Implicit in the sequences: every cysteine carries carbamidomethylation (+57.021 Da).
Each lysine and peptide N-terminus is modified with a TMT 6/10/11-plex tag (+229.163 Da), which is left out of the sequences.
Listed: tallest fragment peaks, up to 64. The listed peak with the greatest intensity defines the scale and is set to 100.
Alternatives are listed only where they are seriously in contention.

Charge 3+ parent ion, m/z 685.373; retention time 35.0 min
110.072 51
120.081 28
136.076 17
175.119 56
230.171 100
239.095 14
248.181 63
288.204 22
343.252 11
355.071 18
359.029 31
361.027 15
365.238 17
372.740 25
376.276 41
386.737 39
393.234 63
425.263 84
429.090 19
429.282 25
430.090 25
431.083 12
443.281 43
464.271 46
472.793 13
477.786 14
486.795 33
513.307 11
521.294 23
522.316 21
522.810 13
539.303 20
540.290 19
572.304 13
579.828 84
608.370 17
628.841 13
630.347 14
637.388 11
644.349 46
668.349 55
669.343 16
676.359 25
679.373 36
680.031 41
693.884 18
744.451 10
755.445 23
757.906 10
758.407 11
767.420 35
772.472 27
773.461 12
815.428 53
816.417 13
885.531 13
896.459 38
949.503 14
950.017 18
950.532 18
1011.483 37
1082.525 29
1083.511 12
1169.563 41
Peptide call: RAPAFLSADEVQDHLR (99%)
Modifications: only the fixed ones
Formula: C87[13C]4H145N26[15N]O27
Monoisotopic mass: 2053.0908 Da
Cleavages seen: 11 of 15
Species: Rattus norvegicus
Observed mass: 2053.097 Da
Residues whose order the peaks leave open: R1-F5
Matched peaks:
  110.07 immonium H
  120.08 immonium F
  175.12 y1
  230.17 whole tag
  288.20 y2
  386.74 b5²⁺
  425.26 y3
  443.28 b6²⁺
  477.79 b7-H2O²⁺
  486.80 b7²⁺
  513.31 b8-H2O²⁺
  522.32 b8²⁺
  540.29 y4
  579.83 b9²⁺
  608.37 b4-NH3
  644.35 b10²⁺
  668.35 y5
  679.37 p-H2O³⁺
  693.88 b11²⁺
  755.45 b5-NH3
  767.42 y6
  772.47 b5
  815.43 b13²⁺
  896.46 y7
  1011.48 y8
  1082.53 y9
  1169.56 y10

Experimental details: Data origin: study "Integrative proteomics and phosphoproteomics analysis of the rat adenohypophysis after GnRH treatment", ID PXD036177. The sample was sourced from Rattus norvegicus. The sample: material: adenohypophysis; multiplexed conditions: negative control and GnRH (gonadorelin) treated. Cleaved with trypsin. The instrument in this experiment was Q Exactive HF; ions were fragmented by HCD.